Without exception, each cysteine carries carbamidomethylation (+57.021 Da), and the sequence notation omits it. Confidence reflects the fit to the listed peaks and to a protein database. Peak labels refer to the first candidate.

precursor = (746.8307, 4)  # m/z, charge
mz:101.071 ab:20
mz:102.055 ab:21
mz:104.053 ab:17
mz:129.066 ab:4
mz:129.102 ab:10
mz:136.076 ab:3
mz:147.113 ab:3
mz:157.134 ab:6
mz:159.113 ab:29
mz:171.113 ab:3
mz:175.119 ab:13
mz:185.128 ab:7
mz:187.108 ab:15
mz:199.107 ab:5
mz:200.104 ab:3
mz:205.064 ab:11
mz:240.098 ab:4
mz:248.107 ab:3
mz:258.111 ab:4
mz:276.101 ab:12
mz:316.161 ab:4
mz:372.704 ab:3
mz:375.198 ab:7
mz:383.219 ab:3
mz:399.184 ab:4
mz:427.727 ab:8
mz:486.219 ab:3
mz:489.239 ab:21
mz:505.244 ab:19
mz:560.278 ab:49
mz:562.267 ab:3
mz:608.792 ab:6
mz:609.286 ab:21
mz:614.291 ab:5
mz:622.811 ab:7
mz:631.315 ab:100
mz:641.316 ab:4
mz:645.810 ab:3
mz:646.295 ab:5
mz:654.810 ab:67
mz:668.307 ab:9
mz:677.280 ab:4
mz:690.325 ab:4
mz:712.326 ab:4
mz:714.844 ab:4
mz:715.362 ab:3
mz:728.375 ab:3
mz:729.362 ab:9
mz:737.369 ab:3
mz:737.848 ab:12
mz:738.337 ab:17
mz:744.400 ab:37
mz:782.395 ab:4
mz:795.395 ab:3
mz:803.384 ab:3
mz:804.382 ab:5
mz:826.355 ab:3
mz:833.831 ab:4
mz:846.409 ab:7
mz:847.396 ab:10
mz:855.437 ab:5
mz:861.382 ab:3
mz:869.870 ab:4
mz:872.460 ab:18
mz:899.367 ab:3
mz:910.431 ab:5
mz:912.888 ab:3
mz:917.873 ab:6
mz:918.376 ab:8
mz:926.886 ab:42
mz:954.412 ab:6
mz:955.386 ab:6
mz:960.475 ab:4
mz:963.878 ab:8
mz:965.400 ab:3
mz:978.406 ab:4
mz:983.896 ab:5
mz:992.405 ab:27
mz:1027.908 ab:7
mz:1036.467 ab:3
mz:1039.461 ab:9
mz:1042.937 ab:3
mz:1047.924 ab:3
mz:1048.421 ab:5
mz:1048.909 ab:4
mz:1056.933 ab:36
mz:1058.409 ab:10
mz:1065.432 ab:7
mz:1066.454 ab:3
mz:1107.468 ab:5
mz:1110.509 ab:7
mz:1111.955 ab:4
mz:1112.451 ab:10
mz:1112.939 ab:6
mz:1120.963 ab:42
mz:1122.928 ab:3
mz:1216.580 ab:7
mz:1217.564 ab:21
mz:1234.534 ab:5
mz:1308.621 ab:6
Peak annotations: 175.119 y1; 375.198 y3; 489.239 y4; 560.278 y5; 631.315 y6; 316.161 y6^2; 744.400 y7; 372.704 y7^2; 872.460 y8; 861.382 y22^3; 187.108 b2; 795.395 b7; 1039.461 b9; 826.355 b14^2; 869.870 b15^2; 926.886 b16^2; 992.405 b17^2; 1056.933 b18^2; 1120.963 b19^2; 614.291 y6-NH3; 855.437 y8-NH3; 427.727 y8-H2O^2; 486.219 b5-H2O; 917.873 b16-H2O^2; 918.376 b16-NH3^2; 983.896 b17-NH3^2; 1047.924 b18-H2O^2; 1048.421 b18-NH3^2; 1111.955 b19-H2O^2; 1112.451 b19-NH3^2; 159.113 a2; 157.134 int. IA-CO; 185.128 int. IA; 101.071 immonium Q; 102.055 immonium E; 104.053 immonium M; 136.076 immonium Y
Best candidate: SVSETKYEDLCDHSSNMEQIAANAER - very high
PTMs: only the fixed ones
Cleavages seen: 15 of 25
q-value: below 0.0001
Protein: Ribonuclease R (rnr, A0A139LIX9)
Organism: Bacteroides intestinalis
Measured neutral mass: 2983.294 Da

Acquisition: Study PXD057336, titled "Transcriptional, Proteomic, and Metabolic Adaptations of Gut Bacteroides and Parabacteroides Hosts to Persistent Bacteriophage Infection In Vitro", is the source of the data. The peptides come from proteins digested with trypsin. The spectra come from Orbitrap Exploris 480, and fragmentation was by HCD.